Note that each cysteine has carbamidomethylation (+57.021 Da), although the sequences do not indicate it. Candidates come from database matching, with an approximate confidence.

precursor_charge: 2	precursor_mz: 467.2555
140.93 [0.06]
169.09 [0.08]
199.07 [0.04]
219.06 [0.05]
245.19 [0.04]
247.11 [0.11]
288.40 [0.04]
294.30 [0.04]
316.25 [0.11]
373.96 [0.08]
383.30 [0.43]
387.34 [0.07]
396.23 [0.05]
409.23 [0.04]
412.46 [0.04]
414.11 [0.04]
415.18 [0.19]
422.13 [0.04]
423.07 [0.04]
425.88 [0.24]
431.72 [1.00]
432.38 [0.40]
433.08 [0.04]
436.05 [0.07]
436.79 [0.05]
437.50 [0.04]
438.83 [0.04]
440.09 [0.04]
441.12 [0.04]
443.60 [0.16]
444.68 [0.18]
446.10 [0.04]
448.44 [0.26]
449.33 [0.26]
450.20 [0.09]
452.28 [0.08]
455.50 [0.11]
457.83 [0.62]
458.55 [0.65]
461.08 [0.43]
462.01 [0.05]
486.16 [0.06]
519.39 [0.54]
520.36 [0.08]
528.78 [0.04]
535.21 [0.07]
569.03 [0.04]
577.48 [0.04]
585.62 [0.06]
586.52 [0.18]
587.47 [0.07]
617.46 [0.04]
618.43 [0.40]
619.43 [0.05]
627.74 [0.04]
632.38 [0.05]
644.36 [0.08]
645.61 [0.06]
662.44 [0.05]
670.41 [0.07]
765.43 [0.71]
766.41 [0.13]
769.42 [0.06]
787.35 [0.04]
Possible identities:
- APFVATAEK | 0.99
Modifications: none
Formula: C43H68N10O13
Theoretical neutral mass: 932.4967 Da
Mass error: -0.3 ppm
Explained intensity: 50%
Backbone bonds with an ion: 6 of 8
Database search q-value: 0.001
Residues whose order the peaks leave open: T6-E8
Fragment matches: 169.09: b2, 316.25: b3, 383.30: y7 2+, 415.18: b4, 431.72: y8 2+, 448.44: y4, 458.55: prec-H2O 2+, 519.39: y5, 520.36: y5 M+1, 618.43: y6, 619.43: y6 M+1, 765.43: y7, 766.41: y7 M+1, 769.42: b8-H2O, 787.35: b8

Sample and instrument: Sample conditions: organism: Glycine max (soybean). Digestion protease: trypsin. The experiment used LTQ Orbitrap as its mass spectrometer. The fragment scans are low resolution (about ±0.5 m/z).